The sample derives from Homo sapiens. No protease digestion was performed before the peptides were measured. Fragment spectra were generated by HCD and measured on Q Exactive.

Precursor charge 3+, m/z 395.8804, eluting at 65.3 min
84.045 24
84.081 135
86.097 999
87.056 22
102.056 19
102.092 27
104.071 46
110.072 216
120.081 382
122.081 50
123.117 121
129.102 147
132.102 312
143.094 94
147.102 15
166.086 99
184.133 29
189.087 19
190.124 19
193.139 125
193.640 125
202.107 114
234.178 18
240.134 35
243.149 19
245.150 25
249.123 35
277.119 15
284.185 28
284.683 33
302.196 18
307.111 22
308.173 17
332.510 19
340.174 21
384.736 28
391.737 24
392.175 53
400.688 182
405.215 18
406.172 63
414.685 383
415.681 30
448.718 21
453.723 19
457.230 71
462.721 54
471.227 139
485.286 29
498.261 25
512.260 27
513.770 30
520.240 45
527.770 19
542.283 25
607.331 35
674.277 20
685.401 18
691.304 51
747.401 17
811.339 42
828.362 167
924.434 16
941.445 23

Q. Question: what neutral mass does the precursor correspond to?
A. It comes to 1184.619 Da, via (m/z − 1.00728) × 3.

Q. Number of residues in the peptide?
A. The peptide is 10 residues long.

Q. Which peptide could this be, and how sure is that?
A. KEFDNGHLLL (confidence 0.99)

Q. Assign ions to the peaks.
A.
* 84.05 = E-18 immonium
* 84.08 = K-17 immonium
* 86.10 = L/I immonium
* 87.06 = N immonium
* 102.06 = E immonium
* 110.07 = H immonium
* 120.08 = F immonium
* 132.10 = y1
* 240.13 = b2-18
* 249.12 = internal-EF-28
* 277.12 = internal-EF
* 308.17 = internal-GHL
* 405.22 = b3
* 406.17 = b7-17(2+)
* 414.69 = b7(2+)
* 471.23 = b8(2+)
* 520.24 = b4
* 527.77 = b9(2+)
* 674.28 = b6-17
* 691.30 = b6
* 811.34 = b7-17
* 828.36 = b7
* 941.45 = b8

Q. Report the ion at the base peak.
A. m/z 86.097 = L/I immonium; the immonium ion of leucine or isoleucine.

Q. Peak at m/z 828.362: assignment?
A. Peak at m/z 828.362, assigned b7: the first 7 residues (KEFDNGH), charge 1+.

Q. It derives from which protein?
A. E3 SUMO-protein ligase ZNF451 (ZNF451, Q9Y4E5), residues 178 to 187.

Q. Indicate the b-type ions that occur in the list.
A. b3, b4, b6, b7, b8 and b9.